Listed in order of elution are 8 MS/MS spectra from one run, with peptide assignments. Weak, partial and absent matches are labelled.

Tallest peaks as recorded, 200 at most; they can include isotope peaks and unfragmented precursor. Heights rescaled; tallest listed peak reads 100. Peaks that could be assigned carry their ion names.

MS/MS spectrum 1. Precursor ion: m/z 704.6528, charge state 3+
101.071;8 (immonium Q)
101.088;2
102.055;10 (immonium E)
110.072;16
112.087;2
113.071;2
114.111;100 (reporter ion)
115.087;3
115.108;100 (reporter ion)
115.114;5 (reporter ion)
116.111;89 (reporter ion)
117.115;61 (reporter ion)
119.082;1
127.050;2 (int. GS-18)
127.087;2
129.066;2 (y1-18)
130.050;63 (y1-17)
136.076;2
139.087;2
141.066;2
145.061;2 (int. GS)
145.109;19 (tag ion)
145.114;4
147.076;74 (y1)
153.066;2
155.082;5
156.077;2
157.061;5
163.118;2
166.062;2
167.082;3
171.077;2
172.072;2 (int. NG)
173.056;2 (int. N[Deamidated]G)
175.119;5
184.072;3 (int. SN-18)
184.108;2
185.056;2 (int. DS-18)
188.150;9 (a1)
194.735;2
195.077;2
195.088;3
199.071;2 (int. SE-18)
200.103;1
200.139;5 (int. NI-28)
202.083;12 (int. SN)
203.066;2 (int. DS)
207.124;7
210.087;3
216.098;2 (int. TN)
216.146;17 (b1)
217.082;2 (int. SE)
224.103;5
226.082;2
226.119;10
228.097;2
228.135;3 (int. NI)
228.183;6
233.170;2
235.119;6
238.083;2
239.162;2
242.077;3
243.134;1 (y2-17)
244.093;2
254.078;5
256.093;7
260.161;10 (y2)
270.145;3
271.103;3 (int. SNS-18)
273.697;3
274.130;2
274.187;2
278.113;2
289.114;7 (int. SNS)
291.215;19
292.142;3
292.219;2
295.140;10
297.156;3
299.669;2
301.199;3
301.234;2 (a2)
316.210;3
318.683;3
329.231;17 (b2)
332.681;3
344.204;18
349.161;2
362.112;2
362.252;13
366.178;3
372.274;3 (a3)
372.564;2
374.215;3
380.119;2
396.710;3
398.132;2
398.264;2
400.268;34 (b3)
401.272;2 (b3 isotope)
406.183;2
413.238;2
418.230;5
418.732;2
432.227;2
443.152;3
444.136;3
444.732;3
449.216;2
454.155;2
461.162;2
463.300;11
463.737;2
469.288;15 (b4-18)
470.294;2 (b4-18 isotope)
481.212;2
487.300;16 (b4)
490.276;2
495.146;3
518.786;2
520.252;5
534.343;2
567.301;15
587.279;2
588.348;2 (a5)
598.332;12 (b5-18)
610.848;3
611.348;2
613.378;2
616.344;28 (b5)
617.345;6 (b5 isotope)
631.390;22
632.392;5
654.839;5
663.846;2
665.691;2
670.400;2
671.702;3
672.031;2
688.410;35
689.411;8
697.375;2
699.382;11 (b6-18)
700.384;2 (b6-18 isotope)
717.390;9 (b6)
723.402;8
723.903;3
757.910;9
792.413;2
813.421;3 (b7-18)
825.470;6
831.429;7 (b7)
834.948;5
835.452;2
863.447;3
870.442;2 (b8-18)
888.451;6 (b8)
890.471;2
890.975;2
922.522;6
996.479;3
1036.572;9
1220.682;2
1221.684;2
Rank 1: [iTRAQ4plex]-ALASETNGTDSN[Deamidated]GSNSSNIQ
Assignment confidence: likely
Other contenders: [iTRAQ4plex]-ALASETNGTDSNGSNSSN[Deamidated]IQ (unlikely); [iTRAQ4plex]-ALASETNGTDSNGSN[Deamidated]SSNIQ (unlikely)

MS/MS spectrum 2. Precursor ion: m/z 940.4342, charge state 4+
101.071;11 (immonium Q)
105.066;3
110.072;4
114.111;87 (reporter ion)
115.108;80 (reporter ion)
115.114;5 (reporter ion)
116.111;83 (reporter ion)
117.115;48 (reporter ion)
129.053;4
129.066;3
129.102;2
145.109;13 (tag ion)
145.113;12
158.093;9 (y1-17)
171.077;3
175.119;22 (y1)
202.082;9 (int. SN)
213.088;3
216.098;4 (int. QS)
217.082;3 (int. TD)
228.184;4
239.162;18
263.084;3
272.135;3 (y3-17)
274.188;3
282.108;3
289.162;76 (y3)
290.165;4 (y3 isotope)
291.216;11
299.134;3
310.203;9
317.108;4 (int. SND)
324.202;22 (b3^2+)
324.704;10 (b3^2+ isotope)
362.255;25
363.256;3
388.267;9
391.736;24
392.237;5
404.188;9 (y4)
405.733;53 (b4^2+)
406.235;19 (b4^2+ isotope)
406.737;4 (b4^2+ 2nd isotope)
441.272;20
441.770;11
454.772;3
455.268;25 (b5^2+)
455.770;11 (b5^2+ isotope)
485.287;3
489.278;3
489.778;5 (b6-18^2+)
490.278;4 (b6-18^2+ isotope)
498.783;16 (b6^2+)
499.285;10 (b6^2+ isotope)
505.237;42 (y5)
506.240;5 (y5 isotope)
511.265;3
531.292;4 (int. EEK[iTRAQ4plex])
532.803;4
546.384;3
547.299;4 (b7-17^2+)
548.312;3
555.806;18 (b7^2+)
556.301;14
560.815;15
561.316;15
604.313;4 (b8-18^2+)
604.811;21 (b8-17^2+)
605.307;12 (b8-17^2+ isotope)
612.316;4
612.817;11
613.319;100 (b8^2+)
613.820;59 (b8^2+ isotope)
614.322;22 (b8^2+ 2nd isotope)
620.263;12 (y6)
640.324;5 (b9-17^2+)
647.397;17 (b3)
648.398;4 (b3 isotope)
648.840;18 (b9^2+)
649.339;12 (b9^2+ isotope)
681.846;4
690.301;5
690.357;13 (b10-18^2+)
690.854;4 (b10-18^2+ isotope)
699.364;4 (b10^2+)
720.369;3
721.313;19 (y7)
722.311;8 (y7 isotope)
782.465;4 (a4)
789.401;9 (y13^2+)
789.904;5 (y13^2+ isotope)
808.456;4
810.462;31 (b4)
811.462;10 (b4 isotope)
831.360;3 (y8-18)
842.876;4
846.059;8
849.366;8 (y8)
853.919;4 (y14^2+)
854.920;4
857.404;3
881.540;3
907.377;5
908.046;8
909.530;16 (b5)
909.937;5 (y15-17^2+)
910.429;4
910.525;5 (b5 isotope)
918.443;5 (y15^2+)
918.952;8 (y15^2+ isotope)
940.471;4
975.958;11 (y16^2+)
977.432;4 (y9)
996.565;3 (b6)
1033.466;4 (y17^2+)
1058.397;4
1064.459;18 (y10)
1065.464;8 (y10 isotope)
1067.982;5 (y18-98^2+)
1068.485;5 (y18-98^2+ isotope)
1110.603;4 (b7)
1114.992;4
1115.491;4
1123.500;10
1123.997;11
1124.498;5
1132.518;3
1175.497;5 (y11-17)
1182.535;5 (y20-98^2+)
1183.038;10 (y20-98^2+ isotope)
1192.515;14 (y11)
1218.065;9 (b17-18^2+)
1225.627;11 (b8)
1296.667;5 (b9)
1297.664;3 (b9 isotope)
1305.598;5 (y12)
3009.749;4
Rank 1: [iTRAQ4plex]-TK[iTRAQ4plex]EYVSNDATQS[Phospho]DDEEK[iTRAQ4plex]LQSQQTDTDGGR as its M+1 isotope
Assignment confidence: probable
Other contenders: [iTRAQ4plex]-TK[iTRAQ4plex]EYVSNDAT[Phospho]QSDDEEK[iTRAQ4plex]LQSQQTDTDGGR as its M+1 isotope (unlikely)
Formula: C141[13C]9H242N42[15N]3O65P

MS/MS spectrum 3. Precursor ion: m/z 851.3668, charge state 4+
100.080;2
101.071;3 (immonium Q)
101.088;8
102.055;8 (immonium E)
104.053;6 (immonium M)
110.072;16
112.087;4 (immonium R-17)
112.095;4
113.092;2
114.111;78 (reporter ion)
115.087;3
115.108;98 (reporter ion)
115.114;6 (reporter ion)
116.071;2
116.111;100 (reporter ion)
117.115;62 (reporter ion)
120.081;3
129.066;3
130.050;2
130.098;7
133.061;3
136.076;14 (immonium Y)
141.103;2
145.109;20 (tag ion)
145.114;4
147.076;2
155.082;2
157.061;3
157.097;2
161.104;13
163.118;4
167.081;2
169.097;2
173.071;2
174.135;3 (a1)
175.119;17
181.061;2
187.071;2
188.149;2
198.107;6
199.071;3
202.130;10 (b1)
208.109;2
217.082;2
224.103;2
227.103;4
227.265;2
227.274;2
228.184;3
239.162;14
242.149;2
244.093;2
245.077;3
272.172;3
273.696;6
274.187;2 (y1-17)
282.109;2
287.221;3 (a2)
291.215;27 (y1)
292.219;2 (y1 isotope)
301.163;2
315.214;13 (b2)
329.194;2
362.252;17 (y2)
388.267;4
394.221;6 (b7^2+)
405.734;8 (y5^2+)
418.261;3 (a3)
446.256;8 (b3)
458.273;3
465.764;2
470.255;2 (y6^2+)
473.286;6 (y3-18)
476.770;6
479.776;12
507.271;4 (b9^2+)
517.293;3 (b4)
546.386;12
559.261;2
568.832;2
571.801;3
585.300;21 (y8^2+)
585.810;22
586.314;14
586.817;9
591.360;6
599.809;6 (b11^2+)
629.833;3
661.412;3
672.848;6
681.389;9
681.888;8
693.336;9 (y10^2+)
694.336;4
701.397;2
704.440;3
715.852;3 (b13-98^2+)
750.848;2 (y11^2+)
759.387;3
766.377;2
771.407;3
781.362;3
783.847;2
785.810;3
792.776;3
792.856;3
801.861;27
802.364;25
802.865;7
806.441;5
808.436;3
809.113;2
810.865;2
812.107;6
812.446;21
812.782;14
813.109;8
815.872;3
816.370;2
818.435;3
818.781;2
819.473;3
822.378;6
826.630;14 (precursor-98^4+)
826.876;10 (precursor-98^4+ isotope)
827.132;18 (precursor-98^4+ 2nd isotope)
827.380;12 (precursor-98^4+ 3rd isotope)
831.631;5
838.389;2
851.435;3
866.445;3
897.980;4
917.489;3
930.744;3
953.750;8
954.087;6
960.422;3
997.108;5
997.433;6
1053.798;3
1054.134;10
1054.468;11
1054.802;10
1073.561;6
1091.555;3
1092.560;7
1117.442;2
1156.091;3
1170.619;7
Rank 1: [iTRAQ4plex]-GLMAGGRPEGQYS[Phospho]EDEDTDTEEYREAK[iTRAQ4plex] as its M+1 isotope
Assignment confidence: possible
Other contenders: [iTRAQ4plex]-GLMAGGRPEGQY[Phospho]SEDEDTDTEEYREAK[iTRAQ4plex] as its M+1 isotope (possible)

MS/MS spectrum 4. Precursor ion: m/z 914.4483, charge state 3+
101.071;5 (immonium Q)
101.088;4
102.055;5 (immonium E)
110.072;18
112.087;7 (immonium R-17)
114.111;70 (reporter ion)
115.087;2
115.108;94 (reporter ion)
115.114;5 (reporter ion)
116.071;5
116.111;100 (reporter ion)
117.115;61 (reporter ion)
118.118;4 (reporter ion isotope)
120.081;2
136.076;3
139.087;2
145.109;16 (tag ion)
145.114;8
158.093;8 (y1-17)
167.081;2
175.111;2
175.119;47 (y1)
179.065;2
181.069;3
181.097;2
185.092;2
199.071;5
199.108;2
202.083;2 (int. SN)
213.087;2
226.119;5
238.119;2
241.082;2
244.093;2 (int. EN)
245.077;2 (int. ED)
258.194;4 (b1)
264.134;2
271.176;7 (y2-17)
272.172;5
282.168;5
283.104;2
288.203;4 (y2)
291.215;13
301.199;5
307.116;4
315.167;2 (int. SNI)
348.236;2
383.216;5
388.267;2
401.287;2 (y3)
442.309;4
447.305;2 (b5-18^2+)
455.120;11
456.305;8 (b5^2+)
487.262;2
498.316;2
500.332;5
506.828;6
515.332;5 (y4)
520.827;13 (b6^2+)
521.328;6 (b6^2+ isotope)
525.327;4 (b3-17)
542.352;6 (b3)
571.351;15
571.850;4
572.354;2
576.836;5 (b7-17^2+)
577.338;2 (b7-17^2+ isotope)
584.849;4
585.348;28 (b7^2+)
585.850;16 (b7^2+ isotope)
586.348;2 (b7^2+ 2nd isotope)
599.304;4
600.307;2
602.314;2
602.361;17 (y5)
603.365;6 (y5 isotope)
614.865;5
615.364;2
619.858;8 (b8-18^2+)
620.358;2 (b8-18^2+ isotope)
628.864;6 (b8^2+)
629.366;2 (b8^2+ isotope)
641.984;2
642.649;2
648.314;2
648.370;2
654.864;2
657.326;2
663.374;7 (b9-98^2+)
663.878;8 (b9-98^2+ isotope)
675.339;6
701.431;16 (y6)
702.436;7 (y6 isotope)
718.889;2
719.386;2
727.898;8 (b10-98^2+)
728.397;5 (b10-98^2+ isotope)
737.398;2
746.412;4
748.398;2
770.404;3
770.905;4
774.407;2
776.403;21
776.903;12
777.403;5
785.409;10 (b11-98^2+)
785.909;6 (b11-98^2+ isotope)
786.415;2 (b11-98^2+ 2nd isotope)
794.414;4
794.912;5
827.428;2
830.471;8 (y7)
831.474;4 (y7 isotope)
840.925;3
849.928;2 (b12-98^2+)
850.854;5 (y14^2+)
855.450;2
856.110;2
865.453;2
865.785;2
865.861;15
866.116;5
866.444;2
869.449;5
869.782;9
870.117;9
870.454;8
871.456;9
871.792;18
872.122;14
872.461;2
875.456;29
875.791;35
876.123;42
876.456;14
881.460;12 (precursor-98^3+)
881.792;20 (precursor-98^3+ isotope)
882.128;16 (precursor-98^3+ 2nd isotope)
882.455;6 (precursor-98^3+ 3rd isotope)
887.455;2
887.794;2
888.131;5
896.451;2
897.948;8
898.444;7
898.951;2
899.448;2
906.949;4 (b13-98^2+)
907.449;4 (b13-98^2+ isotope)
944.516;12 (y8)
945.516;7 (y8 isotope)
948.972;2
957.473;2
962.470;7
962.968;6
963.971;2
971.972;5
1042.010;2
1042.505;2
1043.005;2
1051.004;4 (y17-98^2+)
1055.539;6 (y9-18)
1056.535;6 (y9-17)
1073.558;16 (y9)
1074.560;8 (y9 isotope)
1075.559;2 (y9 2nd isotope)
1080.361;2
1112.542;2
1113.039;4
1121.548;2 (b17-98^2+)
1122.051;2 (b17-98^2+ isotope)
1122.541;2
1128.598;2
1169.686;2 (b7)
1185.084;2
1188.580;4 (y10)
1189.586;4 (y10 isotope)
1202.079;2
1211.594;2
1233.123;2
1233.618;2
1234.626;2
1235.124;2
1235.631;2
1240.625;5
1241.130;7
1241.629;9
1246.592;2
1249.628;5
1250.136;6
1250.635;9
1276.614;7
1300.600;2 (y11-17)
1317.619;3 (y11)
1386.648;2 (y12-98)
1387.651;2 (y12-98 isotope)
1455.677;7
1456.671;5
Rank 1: [iTRAQ4plex]-LQRPK[iTRAQ4plex]EESS[Phospho]EDENEVSNILR as its M+1 isotope
Assignment confidence: probable
Other contenders: [iTRAQ4plex]-LQRPK[iTRAQ4plex]EES[Phospho]SEDENEVSNILR as its M+1 isotope (unlikely)
Formula: C105[13C]6H187N32[15N]2O44P

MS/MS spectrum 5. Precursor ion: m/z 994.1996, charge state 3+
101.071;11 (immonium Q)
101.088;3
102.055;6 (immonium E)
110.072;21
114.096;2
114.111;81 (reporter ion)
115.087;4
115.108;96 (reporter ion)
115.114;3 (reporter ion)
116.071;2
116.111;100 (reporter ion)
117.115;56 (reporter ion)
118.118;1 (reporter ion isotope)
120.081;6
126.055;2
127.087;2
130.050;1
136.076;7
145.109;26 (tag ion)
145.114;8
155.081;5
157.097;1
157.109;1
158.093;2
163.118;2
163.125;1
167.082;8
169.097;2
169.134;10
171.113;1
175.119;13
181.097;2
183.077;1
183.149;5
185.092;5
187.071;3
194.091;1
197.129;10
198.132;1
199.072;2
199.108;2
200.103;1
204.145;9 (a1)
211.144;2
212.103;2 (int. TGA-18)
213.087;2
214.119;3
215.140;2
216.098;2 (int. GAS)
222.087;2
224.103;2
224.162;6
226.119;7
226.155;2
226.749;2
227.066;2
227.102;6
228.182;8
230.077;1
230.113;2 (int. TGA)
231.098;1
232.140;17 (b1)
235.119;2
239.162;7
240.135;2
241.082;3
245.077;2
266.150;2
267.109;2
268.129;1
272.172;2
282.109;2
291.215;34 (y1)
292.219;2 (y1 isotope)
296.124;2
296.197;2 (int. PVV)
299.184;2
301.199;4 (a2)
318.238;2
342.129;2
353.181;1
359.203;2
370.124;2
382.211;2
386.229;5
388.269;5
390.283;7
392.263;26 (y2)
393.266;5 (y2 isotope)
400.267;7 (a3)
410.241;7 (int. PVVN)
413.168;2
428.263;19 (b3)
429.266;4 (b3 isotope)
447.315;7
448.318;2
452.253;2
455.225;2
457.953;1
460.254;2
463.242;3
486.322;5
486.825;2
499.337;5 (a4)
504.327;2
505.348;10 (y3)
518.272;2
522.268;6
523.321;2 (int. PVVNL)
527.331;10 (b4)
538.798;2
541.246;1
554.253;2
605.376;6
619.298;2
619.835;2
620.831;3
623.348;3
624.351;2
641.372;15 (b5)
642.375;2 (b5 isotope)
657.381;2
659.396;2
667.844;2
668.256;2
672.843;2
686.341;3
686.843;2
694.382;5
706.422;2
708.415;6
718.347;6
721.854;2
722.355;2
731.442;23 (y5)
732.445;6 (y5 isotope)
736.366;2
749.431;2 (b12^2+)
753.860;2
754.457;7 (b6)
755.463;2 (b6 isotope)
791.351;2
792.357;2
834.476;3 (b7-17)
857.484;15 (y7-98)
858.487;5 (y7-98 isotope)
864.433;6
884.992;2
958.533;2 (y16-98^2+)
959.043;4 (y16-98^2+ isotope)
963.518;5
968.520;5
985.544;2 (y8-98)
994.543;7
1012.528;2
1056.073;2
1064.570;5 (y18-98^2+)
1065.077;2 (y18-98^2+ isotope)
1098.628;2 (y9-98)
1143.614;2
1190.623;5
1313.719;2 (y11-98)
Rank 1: [iTRAQ4plex]-SPVVNLPDK[iTRAQ4plex]TTGASQLQGS[Phospho]PEITK[iTRAQ4plex] as its M+1 isotope
Assignment confidence: confident
Other contenders: -
Formula: C118[13C]9H216N32[15N]3O44P

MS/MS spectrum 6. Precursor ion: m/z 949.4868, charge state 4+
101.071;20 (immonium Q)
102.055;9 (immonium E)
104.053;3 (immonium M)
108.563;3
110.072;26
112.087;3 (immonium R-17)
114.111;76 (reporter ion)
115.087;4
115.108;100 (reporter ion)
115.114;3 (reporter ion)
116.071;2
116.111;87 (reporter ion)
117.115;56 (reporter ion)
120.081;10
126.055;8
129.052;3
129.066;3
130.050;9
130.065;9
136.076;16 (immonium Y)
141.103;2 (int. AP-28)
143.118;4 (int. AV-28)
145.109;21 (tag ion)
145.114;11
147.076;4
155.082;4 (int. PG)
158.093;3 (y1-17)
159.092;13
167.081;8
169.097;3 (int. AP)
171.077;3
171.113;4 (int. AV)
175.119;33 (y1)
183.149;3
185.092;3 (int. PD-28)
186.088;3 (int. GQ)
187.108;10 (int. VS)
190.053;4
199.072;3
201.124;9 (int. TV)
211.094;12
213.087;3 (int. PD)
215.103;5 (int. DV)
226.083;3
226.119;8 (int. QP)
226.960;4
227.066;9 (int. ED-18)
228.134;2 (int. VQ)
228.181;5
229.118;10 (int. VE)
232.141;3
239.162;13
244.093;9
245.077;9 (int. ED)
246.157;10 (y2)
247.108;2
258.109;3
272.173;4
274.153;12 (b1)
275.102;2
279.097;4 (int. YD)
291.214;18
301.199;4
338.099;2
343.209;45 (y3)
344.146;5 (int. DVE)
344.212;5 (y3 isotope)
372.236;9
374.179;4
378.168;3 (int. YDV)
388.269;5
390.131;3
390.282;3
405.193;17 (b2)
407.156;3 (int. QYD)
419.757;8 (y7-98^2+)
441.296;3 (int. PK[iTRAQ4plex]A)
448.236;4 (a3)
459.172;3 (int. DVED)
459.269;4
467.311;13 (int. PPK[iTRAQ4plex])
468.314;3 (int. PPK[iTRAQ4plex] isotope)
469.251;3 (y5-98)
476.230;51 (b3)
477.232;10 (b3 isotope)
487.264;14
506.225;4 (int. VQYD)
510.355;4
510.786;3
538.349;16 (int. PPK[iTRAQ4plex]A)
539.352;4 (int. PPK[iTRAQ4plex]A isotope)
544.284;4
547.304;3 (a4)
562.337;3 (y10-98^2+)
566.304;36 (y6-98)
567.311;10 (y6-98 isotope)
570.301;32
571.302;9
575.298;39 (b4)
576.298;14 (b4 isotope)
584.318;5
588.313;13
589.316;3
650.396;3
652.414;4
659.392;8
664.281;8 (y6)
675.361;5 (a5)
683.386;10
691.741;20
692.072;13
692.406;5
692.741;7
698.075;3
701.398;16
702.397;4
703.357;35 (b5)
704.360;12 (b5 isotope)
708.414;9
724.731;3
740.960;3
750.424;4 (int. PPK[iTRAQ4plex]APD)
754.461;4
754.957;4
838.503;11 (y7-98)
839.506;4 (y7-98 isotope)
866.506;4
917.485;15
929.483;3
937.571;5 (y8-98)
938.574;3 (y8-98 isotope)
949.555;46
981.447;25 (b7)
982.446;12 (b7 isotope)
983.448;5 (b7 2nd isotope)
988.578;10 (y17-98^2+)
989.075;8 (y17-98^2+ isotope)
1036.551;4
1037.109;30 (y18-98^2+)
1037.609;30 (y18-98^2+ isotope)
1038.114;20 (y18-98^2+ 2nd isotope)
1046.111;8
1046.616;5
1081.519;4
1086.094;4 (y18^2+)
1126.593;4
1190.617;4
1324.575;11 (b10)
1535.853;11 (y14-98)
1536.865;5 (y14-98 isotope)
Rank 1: [iTRAQ4plex]-EMAVQYDVEDLGQPPK[iTRAQ4plex]APDTVSVVK[iTRAQ4plex]PGS[Phospho]PAR as its M+2 isotope
Assignment confidence: confident
Other contenders: -
Formula: C155[13C]9H267N41[15N]3O54PS

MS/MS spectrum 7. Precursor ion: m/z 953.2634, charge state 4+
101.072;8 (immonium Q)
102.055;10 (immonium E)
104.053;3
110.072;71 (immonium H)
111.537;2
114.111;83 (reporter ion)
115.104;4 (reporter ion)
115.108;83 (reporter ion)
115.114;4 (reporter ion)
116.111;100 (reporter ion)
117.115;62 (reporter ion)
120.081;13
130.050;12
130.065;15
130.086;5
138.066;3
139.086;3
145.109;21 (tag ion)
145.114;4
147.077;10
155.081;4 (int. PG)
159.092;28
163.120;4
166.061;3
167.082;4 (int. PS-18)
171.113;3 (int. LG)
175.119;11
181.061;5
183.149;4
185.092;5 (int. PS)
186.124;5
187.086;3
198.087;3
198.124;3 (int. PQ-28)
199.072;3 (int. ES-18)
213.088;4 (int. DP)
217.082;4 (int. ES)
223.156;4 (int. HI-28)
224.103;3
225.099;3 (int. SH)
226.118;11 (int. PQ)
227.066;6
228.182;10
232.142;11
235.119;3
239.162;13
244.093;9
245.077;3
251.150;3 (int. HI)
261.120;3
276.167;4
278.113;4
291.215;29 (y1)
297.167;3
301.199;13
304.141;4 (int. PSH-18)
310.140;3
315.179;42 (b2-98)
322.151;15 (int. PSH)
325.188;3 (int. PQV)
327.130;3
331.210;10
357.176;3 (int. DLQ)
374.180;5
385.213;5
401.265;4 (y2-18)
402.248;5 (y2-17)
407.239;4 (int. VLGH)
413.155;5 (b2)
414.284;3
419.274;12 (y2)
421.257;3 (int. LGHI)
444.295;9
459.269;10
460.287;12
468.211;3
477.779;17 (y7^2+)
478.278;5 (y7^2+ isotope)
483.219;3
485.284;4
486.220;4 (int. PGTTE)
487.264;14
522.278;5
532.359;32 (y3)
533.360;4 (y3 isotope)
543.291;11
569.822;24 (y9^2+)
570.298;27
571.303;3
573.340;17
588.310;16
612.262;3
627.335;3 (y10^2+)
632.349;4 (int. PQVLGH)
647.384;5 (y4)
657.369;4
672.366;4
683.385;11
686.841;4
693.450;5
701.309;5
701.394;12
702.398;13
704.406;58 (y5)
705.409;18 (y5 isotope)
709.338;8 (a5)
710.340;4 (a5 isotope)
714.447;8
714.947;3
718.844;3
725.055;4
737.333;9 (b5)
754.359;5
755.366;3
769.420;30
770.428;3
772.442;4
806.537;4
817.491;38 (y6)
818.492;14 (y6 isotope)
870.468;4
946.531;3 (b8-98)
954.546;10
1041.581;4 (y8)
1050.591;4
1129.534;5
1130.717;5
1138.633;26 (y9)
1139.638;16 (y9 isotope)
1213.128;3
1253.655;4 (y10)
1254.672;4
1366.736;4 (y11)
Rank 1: [iTRAQ4plex]-TS[Phospho]PQVLGHILK[iTRAQ4plex]PGTTESGALSLDPSHIGDLQK[iTRAQ4plex] as its M+1 isotope
Assignment confidence: possible
Other contenders: [iTRAQ4plex]-T[Phospho]SPQVLGHILK[iTRAQ4plex]PGTTESGALSLDPSHIGDLQK[iTRAQ4plex] as its M+1 isotope (unlikely)

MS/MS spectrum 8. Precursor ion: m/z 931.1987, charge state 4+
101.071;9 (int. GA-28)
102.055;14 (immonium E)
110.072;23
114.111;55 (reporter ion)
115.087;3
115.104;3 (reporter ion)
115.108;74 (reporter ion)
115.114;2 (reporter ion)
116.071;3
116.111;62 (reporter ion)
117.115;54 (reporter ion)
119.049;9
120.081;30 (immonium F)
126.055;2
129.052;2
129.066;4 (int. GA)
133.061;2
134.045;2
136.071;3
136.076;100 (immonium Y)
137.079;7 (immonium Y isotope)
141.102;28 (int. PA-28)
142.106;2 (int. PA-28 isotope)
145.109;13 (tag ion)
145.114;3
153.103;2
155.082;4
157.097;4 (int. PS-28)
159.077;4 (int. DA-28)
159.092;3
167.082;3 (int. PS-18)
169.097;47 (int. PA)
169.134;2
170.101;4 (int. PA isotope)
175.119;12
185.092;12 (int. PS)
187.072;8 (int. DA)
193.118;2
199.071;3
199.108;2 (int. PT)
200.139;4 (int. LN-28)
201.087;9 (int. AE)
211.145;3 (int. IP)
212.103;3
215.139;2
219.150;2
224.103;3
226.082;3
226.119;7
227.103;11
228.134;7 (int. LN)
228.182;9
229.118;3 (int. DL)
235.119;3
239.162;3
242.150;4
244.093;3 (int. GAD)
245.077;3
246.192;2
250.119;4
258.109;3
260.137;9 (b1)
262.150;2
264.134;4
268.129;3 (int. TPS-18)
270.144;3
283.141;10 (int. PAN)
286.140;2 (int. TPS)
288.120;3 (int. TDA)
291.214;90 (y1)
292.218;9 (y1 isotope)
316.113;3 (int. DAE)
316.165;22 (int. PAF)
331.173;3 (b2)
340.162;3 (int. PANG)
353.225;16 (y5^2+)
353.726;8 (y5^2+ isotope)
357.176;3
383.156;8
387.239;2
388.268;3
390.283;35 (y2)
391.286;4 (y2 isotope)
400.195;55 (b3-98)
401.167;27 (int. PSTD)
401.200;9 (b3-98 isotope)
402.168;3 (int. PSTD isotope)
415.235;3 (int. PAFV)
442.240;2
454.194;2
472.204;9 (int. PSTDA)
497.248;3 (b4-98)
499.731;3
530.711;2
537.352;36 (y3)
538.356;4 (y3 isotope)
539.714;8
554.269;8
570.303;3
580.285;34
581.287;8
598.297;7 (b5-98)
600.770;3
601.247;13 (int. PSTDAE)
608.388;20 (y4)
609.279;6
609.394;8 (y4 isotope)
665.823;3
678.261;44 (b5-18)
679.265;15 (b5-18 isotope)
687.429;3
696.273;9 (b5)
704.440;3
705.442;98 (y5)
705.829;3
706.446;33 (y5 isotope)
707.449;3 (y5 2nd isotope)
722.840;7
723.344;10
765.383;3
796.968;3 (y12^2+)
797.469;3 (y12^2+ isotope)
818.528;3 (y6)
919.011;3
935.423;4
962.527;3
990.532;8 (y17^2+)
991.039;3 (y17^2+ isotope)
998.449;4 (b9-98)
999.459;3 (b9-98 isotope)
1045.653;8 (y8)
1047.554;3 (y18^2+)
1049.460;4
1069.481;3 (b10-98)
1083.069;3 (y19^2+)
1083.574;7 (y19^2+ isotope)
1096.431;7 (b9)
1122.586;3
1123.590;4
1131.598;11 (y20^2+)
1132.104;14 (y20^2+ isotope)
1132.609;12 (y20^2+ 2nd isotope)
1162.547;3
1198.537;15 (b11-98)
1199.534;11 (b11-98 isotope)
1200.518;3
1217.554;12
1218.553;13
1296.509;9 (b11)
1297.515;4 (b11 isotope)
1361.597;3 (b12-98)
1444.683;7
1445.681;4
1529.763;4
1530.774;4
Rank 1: [iTRAQ4plex]-DAS[Phospho]PTPSTDAEYPANGSGADRIYDLNIPAFVK[iTRAQ4plex] as its M+1 isotope
Assignment confidence: probable
Other contenders: -
Formula: C155[13C]6H247N40[15N]2O57P

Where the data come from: Organism: Mus musculus. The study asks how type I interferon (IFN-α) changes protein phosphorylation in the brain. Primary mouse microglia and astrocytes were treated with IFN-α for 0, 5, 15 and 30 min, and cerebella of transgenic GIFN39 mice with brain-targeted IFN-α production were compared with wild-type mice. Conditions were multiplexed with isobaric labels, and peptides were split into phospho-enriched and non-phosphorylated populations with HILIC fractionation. Sample details: material: primary astrocytes; extract: singly phosphorylated peptides; fraction: 2. The proteins underwent trypsin digestion. Spectra were acquired on Q Exactive.